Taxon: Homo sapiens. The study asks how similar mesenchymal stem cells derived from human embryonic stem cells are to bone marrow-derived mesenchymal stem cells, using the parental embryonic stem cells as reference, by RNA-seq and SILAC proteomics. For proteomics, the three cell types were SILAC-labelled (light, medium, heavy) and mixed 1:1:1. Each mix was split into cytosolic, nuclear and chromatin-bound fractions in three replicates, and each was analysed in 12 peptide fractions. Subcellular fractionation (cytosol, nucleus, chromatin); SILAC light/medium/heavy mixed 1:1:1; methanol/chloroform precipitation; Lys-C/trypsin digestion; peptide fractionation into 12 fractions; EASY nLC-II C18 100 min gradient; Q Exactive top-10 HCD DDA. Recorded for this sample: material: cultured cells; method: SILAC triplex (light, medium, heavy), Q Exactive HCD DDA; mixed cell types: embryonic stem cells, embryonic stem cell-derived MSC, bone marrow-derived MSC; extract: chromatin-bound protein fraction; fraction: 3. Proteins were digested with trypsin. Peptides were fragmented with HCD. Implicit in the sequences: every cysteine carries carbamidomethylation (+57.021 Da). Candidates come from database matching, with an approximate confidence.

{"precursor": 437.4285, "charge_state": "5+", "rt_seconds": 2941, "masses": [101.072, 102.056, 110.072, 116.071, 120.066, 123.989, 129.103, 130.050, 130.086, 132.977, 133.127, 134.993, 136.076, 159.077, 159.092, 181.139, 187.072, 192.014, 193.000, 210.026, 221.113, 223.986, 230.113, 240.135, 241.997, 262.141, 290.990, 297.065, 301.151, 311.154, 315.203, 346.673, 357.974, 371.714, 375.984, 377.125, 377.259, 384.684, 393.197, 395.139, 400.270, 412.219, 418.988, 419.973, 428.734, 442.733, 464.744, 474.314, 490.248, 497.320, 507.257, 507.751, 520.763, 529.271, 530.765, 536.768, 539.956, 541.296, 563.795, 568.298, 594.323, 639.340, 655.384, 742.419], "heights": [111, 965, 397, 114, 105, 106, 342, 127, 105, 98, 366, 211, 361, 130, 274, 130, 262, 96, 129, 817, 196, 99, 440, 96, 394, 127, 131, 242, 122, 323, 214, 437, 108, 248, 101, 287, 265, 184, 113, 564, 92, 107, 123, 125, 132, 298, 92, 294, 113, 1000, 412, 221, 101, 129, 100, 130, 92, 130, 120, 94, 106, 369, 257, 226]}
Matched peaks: 497.320 (y4), 102.056 (immonium E), 507.257 (b8²⁺), 129.103 (y1-H2O), 442.733 (b7²⁺), 655.384 (y6), 371.714 (y7²⁺), 742.419 (y7), 384.684 (b6-NH3²⁺), 529.271 (y10²⁺), 563.795 (b9²⁺), 393.197 (b6²⁺), 101.072 (immonium Q), 130.086 (y1-NH3), 520.763 (y10-NH3²⁺), 400.270 (y3), 464.744 (y9²⁺)
Peptide: KRDQEQVELEGESSAPPRK
Posterior probability: 99%
Formula: C90H151N29O34
Precursor mass error: +3.8 ppm
Matched intensity: 32%
Backbone bonds with an ion: 9 of 18
Protein match: DET1- and DDB1-associated protein 1 (DDA1, Q9BW61)
Protein positions: 71-89
Precursor neutral mass: 2182.106 Da
Stretches of unproven order: K1-Q6, G11-E12, S14-A15, P17-K19